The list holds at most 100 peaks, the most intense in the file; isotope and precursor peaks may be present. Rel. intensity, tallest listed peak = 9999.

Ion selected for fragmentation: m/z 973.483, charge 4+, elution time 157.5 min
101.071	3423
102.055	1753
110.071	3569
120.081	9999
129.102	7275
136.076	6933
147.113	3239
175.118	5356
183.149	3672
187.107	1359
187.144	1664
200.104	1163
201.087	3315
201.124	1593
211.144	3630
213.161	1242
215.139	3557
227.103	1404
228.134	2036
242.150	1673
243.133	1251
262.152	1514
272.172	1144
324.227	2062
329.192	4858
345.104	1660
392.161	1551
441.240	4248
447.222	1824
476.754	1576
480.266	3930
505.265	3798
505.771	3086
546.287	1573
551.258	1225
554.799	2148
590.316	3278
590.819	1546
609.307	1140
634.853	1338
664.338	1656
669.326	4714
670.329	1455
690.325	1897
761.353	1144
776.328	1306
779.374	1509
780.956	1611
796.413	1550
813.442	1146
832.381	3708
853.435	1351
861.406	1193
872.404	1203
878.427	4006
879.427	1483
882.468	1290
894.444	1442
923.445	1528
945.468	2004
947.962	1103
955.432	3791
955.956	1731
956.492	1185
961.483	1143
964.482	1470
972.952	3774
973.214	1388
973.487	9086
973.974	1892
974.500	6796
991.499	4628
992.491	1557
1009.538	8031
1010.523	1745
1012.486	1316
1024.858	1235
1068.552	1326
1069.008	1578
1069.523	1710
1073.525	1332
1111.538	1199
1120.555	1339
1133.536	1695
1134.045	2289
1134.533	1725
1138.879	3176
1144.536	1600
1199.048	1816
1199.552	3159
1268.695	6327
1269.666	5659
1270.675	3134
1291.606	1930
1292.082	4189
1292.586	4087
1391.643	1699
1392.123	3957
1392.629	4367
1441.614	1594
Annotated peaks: 101.071 (Q immonium), 102.055 (E immonium), 110.071 (H immonium), 175.118 (y(1)), 480.266 (y(4)), 609.307 (y(5)), 861.406 (y(23)+++), 894.444 (y(8)), 1009.538 (b(12)), 1133.536 (y(20)++), 1134.045 (y(20)++ isotope), 1291.606 (y(23)++), 1391.643 (y(25)++)
Best candidate: VPGGAELSVAAGVAEGQMENILQEATKEESGVEEPAHR via the M+1 peak, 90%
Calculated mass: 3888.8800 Da | Explained intensity: 14% | Protein's organism: Homo sapiens | Observed mass: 3889.903 Da (M+1 peak) | Residues whose order the peaks leave open: V1-G12, A14-E15, G16-M18, E19-S30, G31-E33, P35-H37

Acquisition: The sample analysed here came from Homo sapiens. Recorded for this sample: strain: primary erythroid progenitor (CFU-E) cells; material: whole cell lysate; clinical group: healthy donor; treatment: unstimulated, growth factor deprived; method: label-free LC-MS/MS, Q Exactive. The digesting enzyme was trypsin. Ions fragmented via HCD.